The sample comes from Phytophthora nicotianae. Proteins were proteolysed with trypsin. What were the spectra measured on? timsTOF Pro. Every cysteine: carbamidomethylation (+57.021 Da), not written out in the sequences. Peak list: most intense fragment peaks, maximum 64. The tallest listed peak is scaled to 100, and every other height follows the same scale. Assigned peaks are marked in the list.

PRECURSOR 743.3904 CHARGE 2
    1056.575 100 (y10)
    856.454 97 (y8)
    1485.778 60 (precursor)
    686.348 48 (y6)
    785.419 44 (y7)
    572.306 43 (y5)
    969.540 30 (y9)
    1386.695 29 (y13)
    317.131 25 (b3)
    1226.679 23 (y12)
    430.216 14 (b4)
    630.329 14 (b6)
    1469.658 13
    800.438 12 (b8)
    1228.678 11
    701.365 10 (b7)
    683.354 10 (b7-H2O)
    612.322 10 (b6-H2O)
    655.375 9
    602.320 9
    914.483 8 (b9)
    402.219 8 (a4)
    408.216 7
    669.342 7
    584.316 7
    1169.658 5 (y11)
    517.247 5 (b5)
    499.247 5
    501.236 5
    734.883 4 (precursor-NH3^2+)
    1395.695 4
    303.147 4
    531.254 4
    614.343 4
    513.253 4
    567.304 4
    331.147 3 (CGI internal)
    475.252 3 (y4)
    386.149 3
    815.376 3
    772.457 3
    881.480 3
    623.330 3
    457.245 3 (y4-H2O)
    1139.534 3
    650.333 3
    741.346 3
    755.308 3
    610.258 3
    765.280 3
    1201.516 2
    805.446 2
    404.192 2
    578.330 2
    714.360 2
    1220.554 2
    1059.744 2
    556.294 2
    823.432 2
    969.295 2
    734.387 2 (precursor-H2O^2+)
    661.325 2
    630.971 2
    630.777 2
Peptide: VCGISIAVNPEAQK
How sure: 0.99
Mods: only the fixed ones
Molecular formula: C63H108N18O21S
Bond coverage: 10 of 13
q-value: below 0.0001
Observed mass: 1484.766 Da
Order taken from the database: E11-K14